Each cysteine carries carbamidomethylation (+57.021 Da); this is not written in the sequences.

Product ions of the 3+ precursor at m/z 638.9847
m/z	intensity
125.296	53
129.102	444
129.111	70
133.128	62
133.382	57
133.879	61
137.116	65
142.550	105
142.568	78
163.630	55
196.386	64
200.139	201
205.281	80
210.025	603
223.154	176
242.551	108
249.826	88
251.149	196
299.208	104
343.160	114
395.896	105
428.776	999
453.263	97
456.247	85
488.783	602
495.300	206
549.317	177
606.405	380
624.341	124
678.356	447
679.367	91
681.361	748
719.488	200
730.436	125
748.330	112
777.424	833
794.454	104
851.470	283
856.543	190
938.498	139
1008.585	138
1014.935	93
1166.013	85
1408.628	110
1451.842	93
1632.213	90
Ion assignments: 251.15 y2-NH3; 495.30 y4; 624.34 y5; 681.36 y6; 748.33 b7; 777.42 y7-NH3; 794.45 y7; 851.47 y8; 938.50 y9
Suggested sequence: GNEK(+4)EDAAGTSGLGELNSR(+6)
Probability: 0.90
Competing matches: none in contention
Molecular formula: C69[13C]6H121[2H]4N25O33
Theoretical neutral mass: 1913.9324 Da
Explained intensity: 29%
Protein match: G patch domain-containing protein 4 (GPATCH4, Q5T3I0)
Position in protein: 262-280
Order not shown by the fragments: G1-A7, A8-T10, L16-R19

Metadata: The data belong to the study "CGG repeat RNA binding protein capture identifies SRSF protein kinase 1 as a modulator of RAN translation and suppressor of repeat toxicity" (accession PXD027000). This one is from Homo sapiens. Experimental condition: strain: HEK293T; material: cells; extract: FLAG pull-down of PP7-tagged RNA. Enzymatic digestion was performed using trypsin. Fragmentation by HCD; spectra measured on Orbitrap Fusion.